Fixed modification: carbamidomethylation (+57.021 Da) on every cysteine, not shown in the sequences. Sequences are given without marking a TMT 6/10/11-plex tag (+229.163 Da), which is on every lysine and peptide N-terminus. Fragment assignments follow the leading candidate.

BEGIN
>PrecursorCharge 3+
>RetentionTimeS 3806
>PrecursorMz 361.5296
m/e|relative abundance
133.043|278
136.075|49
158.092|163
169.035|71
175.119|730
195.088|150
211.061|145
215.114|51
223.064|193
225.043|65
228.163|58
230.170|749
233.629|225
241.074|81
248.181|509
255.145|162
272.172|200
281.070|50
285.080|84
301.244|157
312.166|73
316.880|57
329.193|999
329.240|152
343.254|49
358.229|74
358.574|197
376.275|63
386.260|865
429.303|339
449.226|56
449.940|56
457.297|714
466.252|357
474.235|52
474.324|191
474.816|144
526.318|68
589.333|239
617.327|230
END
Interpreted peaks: y1 +R at 175.119, y2 +P at 272.172, y3 +G at 329.193, y4 +H at 466.252, y4 2+ at 233.629, b1 +V at 329.240, b2 +G at 386.260, b3 +A at 457.297, b4 +C at 617.327, y1-NH3 at 158.092, y2-NH3 at 255.145, y3-NH3 at 312.166, y4-NH3 at 449.226, a1 at 301.244, a3 at 429.303, a4 at 589.333, int HG at 195.088, imm C(cam) at 133.043, whole tag at 230.170
Best match: VGACHGPR, almost certain
Mods: only the fixed ones | Molecular formula: C42[13C]4H76N15[15N]O12S | Precursor mass error: +1.5 ppm | Backbone bonds with an ion: 7 of 7 | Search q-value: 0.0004 | Taxon: Homo sapiens | Precursor neutral mass: 1081.567 Da | Order taken from the database: none

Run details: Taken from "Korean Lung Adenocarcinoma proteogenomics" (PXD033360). Organism(s): Homo sapiens. Sample conditions: material: lung tissue; clinical group: never-smoker lung adenocarcinoma without EGFR or ALK alteration; extract: tryptic peptides, high-pH reversed-phase fraction, global proteome; fraction: 13. Proteolysis was carried out with trypsin. Instrument: Q Exactive, HCD.